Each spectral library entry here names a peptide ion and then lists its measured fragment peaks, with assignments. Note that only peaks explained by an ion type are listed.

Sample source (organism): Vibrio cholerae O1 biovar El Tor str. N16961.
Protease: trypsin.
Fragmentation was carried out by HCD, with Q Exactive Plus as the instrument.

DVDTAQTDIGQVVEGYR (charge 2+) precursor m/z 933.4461
907.460;1.000 <y8>
1236.619;0.709 <y11>
1135.570;0.466 <y10>
1020.544;0.440 <y9>
1364.677;0.405 <y12>
395.202;0.375 <y3>
623.313;0.343 <y5>
524.245;0.332 <y4>
484.202;0.261 <b5-H2O>
187.107;0.257 <a2>
215.102;0.256 <b2>
722.381;0.240 <y6>
431.176;0.238 <b4>
413.163;0.208 <b4-H2O>
1435.714;0.193 <y13>
330.129;0.185 <b3>
217.081;0.169 <int(DT)>
1347.658;0.161 <y12-NH3>
502.212;0.153 <b5>
850.438;0.133 <y7>
175.118;0.125 <y1>
270.107;0.108 <int(DTA-H2O)>
416.176;0.095 <int(DTAQ)>
1346.668;0.088 <y12-H2O>
301.150;0.062 <int(TAQ)>
630.270;0.060 <b6>
199.071;0.060 <int(DT-H2O)>
288.118;0.059 <int(DTA)>
731.318;0.058 <b7>
200.102;0.056 <int(AQ)>
673.837;0.052 <y12-H2O++>
345.139;0.051 <int(QTD)>
846.345;0.047 <b8>
828.333;0.043 <b8-H2O>
612.257;0.042 <b6-H2O>
338.181;0.041 <y2>
173.092;0.041 <int(TA)>
189.086;0.040 <int(DT-CO)>
713.302;0.039 <b7-H2O>
1218.607;0.037 <y11-H2O>
101.071;0.037 <immonium Q>
959.428;0.035 <b9>
890.435;0.034 <y8-NH3>
941.417;0.033 <b9-H2O>
230.112;0.032 <int(QT)>
1536.758;0.030 <y14>
1418.699;0.029 <y13-NH3>
474.217;0.029 <a5>
Certainty: confident

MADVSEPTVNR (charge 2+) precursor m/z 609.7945
802.402;1.000 <y7>
586.329;0.917 <y5>
318.111;0.655 <b3>
1016.497;0.381 <y9>
175.089;0.264 <a2>
104.053;0.260 <immonium M>
901.470;0.242 <y8>
715.371;0.208 <y6>
203.084;0.206 <b2>
389.184;0.150 <a4>
187.107;0.149 <int(VS)>
1087.536;0.127 <y10>
175.118;0.068 <y1>
569.302;0.067 <y5-NH3>
784.394;0.048 <y7-H2O>
417.178;0.045 <b4>
289.161;0.038 <y2>
215.102;0.038 <int(DV)>
697.363;0.036 <y6-H2O>
286.139;0.032 <int(ADV)>
568.319;0.029 <y5-H2O>
217.081;0.028 <int(SE)>
302.134;0.025 <int(DVS)>
489.275;0.024 <y4>
272.134;0.023 <y2-NH3>
187.070;0.020 <int(AD)>
504.212;0.019 <b5>
998.483;0.017 <y9-H2O>
284.122;0.017 <int(DVS-H2O)>
169.096;0.017 <int(VS-H2O)>
486.201;0.016 <b5-H2O>
388.227;0.016 <y3>
Certainty: confident

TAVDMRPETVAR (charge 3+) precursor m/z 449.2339
480.256;1.000 <y8++>
145.096;0.874 <a2>
175.118;0.443 <y1>
173.091;0.374 <b2>
587.303;0.365 <y10++>
537.770;0.351 <y9++>
672.365;0.315 <y6>
143.117;0.310 <int(AV-CO)>
622.822;0.163 <y11++>
171.112;0.113 <int(AV)>
446.268;0.086 <y4>
112.086;0.081 <immonium R-NH3>
173.127;0.072 <int(TV-CO)>
104.052;0.050 <immonium M>
158.091;0.037 <y1-NH3>
102.054;0.035 <immonium E>
201.122;0.034 <int(TV)>
229.129;0.032 <y2-NH3>
502.239;0.029 <int(VDMR)>
575.309;0.028 <y5>
Certainty: confident

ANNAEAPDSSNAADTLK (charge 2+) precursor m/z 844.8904
1118.528;1.000 <y11>
1189.568;0.376 <y12>
186.086;0.244 <b2>
300.129;0.222 <b3>
283.102;0.150 <b3-NH3>
1318.605;0.141 <y13>
371.164;0.131 <b4>
906.448;0.123 <y9>
483.182;0.101 <b5-NH3>
129.102;0.088 <y1-H2O>
547.304;0.082 <y5>
500.207;0.080 <b5>
354.139;0.072 <b4-NH3>
315.128;0.067 <int(NAE)>
554.219;0.064 <b6-NH3>
147.112;0.063 <y1>
386.163;0.055 <int(NAEA)>
158.092;0.055 <a2>
1100.512;0.054 <y11-H2O>
1101.502;0.052 <y11-NH3>
1300.589;0.051 <y13-H2O>
476.271;0.049 <y4>
618.336;0.031 <y6>
1021.465;0.031 <y10>
482.197;0.030 <b5-H2O>
571.244;0.029 <b6>
169.061;0.029 <b2-NH3>
Certainty: confident

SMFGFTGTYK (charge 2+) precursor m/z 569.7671
120.081;1.000 <immonium F>
191.085;0.917 <a2>
920.450;0.839 <y8>
773.382;0.805 <y7>
219.080;0.340 <b2>
716.361;0.221 <y6>
129.102;0.200 <y1-H2O>
468.245;0.181 <y4>
310.176;0.151 <y2>
136.075;0.127 <immonium Y>
147.113;0.126 <y1>
902.439;0.117 <y8-H2O>
104.053;0.100 <immonium M>
205.097;0.091 <int(FG)>
411.223;0.086 <y3>
755.372;0.078 <y7-H2O>
551.285;0.061 <y5-H2O>
130.086;0.057 <y1-NH3>
450.234;0.050 <y4-H2O>
177.102;0.043 <int(FG-CO)>
Certainty: confident